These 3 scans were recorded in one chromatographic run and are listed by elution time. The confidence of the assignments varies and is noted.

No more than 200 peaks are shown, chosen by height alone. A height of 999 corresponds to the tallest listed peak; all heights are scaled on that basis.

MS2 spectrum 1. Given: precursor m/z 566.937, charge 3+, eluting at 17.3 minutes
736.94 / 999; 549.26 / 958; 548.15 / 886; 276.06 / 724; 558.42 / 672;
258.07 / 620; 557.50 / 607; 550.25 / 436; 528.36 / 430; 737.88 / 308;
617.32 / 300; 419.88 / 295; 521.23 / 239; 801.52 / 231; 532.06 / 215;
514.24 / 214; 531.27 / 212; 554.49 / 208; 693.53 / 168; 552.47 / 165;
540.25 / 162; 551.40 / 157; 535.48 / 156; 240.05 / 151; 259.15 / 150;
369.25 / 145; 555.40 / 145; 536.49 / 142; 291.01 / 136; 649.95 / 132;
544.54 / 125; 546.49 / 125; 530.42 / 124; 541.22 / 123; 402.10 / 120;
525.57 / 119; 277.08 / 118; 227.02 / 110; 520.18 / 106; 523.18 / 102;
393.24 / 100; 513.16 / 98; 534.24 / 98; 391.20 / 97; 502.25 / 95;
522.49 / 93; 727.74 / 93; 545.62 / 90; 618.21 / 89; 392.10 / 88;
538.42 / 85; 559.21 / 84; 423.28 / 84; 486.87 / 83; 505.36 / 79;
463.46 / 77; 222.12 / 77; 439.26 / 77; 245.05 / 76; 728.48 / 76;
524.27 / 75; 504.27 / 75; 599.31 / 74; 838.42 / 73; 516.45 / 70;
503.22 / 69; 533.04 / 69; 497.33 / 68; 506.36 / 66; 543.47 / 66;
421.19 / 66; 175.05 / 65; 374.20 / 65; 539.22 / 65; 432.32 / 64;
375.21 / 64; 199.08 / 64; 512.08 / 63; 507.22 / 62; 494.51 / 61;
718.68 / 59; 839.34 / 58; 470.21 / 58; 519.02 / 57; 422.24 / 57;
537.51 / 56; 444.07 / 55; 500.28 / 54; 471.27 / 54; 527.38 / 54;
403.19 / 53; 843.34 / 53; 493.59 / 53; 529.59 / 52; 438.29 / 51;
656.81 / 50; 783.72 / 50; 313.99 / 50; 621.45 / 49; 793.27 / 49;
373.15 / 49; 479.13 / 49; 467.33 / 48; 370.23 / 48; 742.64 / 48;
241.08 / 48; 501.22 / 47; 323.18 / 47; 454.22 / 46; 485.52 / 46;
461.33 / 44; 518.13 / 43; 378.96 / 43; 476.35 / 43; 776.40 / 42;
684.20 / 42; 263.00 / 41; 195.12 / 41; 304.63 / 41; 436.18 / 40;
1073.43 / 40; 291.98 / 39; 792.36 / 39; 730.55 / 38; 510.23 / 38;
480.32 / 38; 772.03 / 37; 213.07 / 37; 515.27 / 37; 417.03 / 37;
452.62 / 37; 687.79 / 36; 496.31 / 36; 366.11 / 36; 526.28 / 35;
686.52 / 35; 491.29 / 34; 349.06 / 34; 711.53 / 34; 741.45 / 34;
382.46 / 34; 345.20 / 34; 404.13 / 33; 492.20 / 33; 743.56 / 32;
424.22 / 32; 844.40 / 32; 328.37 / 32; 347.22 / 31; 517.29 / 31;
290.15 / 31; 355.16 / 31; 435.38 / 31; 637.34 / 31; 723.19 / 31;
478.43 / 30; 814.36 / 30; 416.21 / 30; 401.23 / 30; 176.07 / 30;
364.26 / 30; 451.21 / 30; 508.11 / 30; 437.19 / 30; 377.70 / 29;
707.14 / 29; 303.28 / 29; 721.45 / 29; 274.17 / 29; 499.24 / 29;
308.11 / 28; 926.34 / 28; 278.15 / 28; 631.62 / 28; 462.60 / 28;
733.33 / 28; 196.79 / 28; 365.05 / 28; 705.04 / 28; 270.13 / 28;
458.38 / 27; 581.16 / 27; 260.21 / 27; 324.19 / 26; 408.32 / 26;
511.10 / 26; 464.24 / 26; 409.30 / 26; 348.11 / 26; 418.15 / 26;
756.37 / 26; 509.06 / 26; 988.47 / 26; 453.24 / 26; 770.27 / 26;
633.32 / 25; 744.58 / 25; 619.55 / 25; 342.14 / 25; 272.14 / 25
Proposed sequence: PESSGSQTSPDEKPPR
ID confidence: confident, 99%
What each peak is: y14(2+) at 736.94 | b11-18(2+) at 528.36 | y7(2+) at 419.88 | y15(2+) at 801.52 | y9(2+) at 514.24 | y13(2+) at 693.53 | y3 at 369.25 | y12(2+) at 649.95 | b2 at 227.02 | y7 at 838.42 | y4 at 497.33 | y3 13C at 370.23 | b11 at 1073.43 | y6 at 741.45 | b4 at 401.23 | y2 at 272.14

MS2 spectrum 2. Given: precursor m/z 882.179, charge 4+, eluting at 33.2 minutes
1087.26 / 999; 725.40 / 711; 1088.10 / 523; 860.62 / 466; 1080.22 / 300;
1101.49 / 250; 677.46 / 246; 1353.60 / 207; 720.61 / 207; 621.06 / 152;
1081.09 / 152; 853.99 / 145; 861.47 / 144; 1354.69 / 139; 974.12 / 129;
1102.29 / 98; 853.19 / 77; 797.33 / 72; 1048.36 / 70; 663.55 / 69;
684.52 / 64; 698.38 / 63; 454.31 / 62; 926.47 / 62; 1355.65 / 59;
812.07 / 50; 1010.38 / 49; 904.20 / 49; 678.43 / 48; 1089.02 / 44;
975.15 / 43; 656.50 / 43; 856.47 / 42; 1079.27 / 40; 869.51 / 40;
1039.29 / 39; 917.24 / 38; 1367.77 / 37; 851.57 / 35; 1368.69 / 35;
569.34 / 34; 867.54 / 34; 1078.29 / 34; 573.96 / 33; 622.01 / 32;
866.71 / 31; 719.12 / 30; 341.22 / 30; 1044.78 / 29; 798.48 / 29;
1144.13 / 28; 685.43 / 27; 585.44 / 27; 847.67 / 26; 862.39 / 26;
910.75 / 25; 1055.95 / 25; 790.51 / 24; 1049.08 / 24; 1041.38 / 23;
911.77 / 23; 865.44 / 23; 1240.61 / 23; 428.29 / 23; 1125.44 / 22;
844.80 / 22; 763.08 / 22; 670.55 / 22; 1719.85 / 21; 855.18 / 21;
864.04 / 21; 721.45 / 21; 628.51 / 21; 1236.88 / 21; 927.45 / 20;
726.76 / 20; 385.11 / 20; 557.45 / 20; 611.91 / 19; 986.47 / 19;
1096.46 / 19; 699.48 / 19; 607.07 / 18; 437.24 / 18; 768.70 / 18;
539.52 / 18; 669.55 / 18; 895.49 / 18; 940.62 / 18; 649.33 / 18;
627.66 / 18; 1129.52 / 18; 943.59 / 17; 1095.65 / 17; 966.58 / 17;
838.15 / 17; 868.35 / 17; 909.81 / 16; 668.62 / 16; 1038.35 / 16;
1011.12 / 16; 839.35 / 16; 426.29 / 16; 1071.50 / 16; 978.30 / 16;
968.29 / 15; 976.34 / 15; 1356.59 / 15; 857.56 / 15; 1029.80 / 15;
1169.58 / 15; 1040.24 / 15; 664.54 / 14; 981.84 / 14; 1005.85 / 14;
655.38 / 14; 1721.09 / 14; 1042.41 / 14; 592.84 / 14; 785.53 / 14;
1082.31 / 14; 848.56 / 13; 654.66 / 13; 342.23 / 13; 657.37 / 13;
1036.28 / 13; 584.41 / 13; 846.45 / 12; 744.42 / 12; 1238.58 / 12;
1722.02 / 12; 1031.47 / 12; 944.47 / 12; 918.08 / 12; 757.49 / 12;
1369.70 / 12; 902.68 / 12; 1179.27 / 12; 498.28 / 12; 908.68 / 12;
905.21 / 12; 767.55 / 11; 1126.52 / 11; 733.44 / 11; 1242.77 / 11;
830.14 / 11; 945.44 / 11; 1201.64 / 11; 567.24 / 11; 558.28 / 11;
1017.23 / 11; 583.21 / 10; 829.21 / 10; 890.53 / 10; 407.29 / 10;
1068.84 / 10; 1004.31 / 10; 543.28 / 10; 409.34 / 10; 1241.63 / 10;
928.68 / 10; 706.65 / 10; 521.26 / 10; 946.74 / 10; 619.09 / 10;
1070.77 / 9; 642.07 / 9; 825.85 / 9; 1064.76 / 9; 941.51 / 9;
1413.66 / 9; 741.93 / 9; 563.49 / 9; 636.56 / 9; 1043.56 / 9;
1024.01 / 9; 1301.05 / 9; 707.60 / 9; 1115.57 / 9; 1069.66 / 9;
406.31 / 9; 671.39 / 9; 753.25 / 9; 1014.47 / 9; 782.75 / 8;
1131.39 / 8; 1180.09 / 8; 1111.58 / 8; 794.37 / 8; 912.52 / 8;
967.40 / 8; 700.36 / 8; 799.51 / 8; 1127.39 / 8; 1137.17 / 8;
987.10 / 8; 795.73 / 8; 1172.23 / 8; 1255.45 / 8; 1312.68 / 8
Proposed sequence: SHC(+57.02)IAEVEKDAIPENLPPLTADFAE(+14.02)DKDVC(+57.02)K
ID confidence: possible, 55%
Next best: SHC(+57.02)IAEVEKDAIPENLPPLTADFAED(+14.02)KDVC(+57.02)K [unlikely, 15%]; SHC(+57.02)IAEVEKDAIPENLPPLTADFAEDK(+14.02)DVC(+57.02)K [unlikely, 10%]; SHC(+57.02)IAEVEKDAIPENLPPLTADFAEDKD(+14.02)VC(+57.02)K [unlikely, 10%]
Too few site-determining ions to place the modification firmly.
What each peak is for the leading candidate: y19(2+) at 1087.26 | y19(3+) at 725.40 | y15(2+) at 860.62 | y29(3+) at 1101.49 | b12(2+) at 677.46 | b12 at 1353.60 | b11(2+) or y10(2+) at 621.06 | b12 13C at 1354.69 | y17(2+) at 974.12 | b7 at 797.33 | b6 at 698.38 | b8 at 926.47 | y16(2+) at 917.24 | b5 at 569.34 | b7 13C at 798.48 | b10(2+) at 585.44 | b15(2+) at 847.67 | b14(2+) at 790.51 | y9 at 1125.44 | y22(2+) at 1236.88 | b8 13C at 927.45 | b6 13C at 699.48 | y9 13C at 1126.52

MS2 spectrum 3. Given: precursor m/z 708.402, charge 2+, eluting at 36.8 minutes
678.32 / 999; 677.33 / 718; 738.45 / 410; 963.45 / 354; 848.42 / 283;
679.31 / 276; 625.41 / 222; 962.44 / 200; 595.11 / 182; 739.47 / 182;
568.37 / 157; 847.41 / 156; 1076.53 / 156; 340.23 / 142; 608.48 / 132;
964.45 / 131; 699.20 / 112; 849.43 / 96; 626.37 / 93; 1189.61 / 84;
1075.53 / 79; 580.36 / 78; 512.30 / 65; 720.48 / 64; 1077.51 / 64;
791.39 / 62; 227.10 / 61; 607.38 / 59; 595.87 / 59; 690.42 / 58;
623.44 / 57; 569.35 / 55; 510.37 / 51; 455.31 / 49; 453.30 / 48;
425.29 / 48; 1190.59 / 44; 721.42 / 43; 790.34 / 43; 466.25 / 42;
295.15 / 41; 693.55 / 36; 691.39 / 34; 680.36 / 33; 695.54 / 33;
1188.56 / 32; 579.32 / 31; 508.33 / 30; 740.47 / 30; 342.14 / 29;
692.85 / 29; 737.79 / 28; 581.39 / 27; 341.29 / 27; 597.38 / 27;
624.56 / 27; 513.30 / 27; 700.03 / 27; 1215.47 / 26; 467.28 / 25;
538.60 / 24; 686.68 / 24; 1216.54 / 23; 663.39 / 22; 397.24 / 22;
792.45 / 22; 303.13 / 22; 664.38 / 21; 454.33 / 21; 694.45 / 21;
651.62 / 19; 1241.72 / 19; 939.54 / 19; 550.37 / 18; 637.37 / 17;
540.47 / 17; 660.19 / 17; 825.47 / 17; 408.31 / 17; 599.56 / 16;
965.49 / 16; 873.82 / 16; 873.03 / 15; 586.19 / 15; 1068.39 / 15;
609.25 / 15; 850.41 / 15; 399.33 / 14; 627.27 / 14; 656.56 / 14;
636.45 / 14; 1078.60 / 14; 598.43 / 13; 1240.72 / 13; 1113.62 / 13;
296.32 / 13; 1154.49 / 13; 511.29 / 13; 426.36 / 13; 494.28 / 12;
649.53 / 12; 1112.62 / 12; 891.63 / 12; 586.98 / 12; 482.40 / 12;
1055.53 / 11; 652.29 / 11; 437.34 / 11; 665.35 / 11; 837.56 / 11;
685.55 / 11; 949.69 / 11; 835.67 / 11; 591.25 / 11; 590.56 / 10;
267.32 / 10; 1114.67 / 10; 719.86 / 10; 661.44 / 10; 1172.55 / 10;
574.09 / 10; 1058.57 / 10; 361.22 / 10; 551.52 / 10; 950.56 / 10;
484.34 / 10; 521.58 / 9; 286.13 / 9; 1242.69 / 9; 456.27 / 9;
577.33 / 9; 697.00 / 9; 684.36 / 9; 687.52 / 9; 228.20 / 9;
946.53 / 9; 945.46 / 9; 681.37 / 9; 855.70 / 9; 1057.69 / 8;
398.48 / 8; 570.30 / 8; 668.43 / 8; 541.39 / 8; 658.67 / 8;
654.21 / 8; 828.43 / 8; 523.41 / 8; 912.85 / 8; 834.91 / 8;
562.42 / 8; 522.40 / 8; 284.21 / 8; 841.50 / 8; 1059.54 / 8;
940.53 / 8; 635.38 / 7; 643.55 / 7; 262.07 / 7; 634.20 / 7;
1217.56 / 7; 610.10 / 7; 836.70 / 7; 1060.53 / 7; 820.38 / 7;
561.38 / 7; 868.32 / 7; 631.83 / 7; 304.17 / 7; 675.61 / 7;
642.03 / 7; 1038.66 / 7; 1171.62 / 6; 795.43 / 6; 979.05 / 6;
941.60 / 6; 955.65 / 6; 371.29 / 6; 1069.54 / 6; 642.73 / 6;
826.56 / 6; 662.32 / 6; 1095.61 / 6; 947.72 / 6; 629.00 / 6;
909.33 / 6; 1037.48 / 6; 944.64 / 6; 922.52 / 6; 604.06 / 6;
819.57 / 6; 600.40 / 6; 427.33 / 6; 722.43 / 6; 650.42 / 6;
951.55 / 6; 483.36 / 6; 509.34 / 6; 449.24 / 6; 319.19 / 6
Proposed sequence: ILLLDGLPN(+0.98)YQR
ID confidence: probable, 90%
What each peak is: y5 at 678.32 | b7 at 738.45 | y8 at 963.45 | y7 at 848.42 | y5 13C at 679.31 | b6 at 625.41 | y10(2+) at 595.11 | b7 13C at 739.47 | b5 at 568.37 | y9 at 1076.53 | b3 at 340.23 | y8 13C at 964.45 | parent-18(2+) at 699.20 | y7 13C at 849.43 | b6 13C at 626.37 | y10 at 1189.61 | b7-18 at 720.48 | y9 13C at 1077.51 | y6 at 791.39 | b2 at 227.10 | b6-18 at 607.38 | b5 13C at 569.35 | b4 at 453.30 | y10 13C at 1190.59 | y3 at 466.25 | a6 at 597.38 | y6 13C at 792.45 | y2 at 303.13

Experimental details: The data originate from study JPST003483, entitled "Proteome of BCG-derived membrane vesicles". Sample source (organism): Mycobacterium tuberculosis variant bovis BCG. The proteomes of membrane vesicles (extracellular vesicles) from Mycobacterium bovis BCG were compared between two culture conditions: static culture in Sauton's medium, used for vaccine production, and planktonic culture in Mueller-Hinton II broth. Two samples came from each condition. Sample conditions: strain: BCG; material: membrane vesicles; extract: SDS-PAGE in-gel tryptic digest. Cleaved with trypsin. Instrument of acquisition: LTQ Orbitrap Velos Pro. MS2 resolution: low (0.5 m/z tolerance).